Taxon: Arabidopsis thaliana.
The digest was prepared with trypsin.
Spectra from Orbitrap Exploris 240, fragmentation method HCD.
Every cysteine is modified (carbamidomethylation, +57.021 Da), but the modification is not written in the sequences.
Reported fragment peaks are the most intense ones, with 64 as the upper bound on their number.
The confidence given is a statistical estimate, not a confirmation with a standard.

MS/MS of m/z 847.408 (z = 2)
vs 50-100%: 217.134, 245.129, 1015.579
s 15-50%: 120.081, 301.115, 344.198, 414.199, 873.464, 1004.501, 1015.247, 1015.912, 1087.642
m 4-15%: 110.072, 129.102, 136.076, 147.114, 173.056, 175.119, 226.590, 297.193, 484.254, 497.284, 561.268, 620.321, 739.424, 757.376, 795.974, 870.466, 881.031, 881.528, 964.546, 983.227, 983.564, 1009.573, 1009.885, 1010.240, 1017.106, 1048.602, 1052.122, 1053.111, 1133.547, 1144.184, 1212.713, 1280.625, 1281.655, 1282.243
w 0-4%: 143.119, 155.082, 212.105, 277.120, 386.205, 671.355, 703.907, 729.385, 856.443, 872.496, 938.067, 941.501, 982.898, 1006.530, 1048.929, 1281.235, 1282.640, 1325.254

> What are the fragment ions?
175.119 [y1], 873.464 [y9], 1004.501 [y10], 1133.547 [y11], 1280.625 [y12], 173.056 [b1], 301.115 [b2], 414.199 [b3], 561.268 [b4], 856.443 [y9-NH3], 386.205 [a3], 120.081 [immonium F]

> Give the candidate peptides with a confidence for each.
(carb)-EQIFEMPTGGAAIMR [0.90]

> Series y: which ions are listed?
y1, y9, y10, y11 and y12.